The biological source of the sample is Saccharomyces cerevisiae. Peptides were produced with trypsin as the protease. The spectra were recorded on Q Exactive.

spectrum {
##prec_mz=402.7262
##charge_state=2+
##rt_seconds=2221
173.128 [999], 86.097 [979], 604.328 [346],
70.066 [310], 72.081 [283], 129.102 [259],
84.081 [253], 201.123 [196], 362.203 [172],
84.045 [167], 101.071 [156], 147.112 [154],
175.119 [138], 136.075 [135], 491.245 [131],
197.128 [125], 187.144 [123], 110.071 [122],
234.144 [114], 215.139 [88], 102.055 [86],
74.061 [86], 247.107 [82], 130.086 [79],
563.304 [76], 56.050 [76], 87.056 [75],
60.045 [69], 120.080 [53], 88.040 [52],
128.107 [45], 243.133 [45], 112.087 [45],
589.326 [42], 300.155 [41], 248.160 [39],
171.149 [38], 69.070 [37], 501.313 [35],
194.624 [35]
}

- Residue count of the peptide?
  8 amino acid residues.

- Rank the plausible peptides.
  SIIEGASK
Match confidence: 0.99

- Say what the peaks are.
  * 60.045 = a1
* 84.045 = imm(E-H2O)
* 84.081 = imm(K-NH3)
* 86.097 = imm(L/I)
* 102.055 = imm(E)
* 129.102 = y1-H2O
* 130.086 = y1-NH3
* 147.112 = y1
* 173.128 = a2
* 201.123 = b2
* 215.139 = internal IE-CO
* 234.144 = y2
* 243.133 = internal IE
* 300.155 = internal IEG
* 362.203 = y4
* 491.245 = y5
* 604.328 = y6